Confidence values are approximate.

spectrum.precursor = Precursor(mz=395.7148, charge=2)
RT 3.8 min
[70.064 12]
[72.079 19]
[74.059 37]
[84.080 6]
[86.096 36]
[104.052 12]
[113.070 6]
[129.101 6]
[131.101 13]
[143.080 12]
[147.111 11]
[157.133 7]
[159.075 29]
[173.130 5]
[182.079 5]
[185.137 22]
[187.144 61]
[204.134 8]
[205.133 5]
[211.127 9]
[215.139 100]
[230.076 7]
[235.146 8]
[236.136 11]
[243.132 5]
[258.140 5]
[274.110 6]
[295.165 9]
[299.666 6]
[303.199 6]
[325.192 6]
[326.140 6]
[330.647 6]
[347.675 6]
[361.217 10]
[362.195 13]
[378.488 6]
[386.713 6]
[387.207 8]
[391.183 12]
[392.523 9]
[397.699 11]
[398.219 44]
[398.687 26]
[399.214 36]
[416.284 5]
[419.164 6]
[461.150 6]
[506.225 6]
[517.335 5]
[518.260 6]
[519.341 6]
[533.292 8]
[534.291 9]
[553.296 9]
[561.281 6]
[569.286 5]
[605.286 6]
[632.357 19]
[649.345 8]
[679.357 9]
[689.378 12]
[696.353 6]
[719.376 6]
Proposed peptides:
#1 TGDTIVGK (almost certain)
Mods: none
Precursor mass error: -10.3 ppm
Bonds covered: 7 of 7
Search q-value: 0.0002
Source protein: Transcription termination factor Rho (rho, Q88CG7)
Location: 93-100
Residues the ladder does not order: none
Marked peaks:
147.11	y1
204.13	y2
303.20	y3
416.28	y4
517.34	y5
632.36	y6
689.38	y7
159.08	b2
129.10	y1-H2O
569.29	b6-H2O
74.06	a1
386.71	prec-H2O++
387.21	prec-NH3++
72.08	Imm-V
84.08	Imm-K-NH3
86.10	Imm-L/I

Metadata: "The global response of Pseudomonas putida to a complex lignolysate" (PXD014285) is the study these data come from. The sample derives from Pseudomonas putida KT2440. Peptides were produced with trypsin as the protease. Tandem mass spectra were obtained on 6550 iFunnel Q-TOF LC/MS.